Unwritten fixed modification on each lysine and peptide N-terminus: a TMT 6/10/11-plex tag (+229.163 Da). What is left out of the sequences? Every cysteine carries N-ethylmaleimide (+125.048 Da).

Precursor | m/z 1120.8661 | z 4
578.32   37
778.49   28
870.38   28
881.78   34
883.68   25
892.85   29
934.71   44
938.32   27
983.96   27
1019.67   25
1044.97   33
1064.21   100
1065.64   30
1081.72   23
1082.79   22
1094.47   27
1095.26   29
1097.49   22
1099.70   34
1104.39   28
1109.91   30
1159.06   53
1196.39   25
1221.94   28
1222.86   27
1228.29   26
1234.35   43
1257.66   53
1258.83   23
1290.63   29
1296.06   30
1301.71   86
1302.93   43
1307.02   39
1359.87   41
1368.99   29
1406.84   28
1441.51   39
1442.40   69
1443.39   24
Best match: QSKPVTTPEEIAQVATISANGDKDIGNIISDAMK plus a sodium ion in place of a proton (+21.982 Da), site not determined
Confidence in the match: 40%
Close rivals: none
Observed mass: 4479.435 Da
What each peak is: y3+ at 578.32, b10++ at 778.49, b12++ at 870.38, b13++ at 934.71, y23+++ at 938.32, b14++ at 983.96, b15++ at 1019.67, b24+++ at 1064.21, b6-H2O+ at 1081.72, y27+++ at 1094.47, b6+ at 1099.70, b27+++ at 1159.06, y19++ at 1221.94, b29+++ at 1234.35, y20++ at 1257.66, y10+ at 1290.63, b31+++ at 1301.71, y21++ at 1307.02, b22++ at 1359.87, y23++ at 1406.84

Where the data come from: This sample is of Mus musculus origin. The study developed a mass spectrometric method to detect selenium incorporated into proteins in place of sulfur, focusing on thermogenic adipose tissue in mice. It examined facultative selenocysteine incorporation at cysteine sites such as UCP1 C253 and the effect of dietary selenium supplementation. Digest: trypsin. Spectra from LTQ Orbitrap Velos, fragmentation method CID. Fragment m/z values are accurate only to about 0.5.